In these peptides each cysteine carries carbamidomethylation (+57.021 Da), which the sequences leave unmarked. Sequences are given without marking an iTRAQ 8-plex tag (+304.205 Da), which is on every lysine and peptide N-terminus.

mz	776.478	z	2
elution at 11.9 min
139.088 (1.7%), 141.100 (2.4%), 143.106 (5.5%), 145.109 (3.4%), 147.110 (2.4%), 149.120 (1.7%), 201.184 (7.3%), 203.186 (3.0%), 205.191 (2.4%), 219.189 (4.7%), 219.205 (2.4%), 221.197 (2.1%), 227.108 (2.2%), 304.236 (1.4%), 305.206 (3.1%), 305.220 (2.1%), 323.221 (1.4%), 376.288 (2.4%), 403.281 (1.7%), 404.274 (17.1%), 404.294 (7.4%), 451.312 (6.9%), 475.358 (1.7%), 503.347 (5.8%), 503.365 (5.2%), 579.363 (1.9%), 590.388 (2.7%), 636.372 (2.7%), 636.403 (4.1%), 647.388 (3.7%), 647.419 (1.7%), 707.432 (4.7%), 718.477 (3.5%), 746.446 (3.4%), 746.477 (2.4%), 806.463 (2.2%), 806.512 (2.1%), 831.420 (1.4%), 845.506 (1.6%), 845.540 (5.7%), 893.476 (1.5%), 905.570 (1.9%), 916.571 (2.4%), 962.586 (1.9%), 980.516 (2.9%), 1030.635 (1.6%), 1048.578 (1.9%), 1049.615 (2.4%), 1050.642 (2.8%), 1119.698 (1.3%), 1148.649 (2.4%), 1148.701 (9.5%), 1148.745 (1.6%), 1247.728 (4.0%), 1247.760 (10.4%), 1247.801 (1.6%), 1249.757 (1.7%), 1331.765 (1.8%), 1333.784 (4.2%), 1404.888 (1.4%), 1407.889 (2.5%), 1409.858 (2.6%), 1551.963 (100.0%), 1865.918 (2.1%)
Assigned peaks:
1551.963 → parent
404.274 → b_1
1148.701 → y_10
451.312 → y_1
503.347 → b_2
845.540 → b_6
707.432 → y_5
636.403 → y_4
718.477 → a_5
590.388 → b_3
746.477 → b_5
1049.615 → y_9
376.288 → a_1
916.571 → b_7
806.512 → y_6
962.586 → y_8
905.570 → y_7
475.358 → a_2
1030.635 → b_9
Hits: {"VVSGVVAGGAK": "99%"}
Share of listed intensity explained: 58%
Backbone bonds with an ion: 9 of 10
Species: Arachis hypogaea
Observed mass: 1550.941 Da

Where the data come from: This one is from Arachis hypogaea. Sample conditions: run type: fraction series; material: shell; extract: high-pH reversed-phase peptide fraction; itraq channels: mixed treatment conditions. Protease used: trypsin. The mass spectrometer used for acquisition was TripleTOF 5600.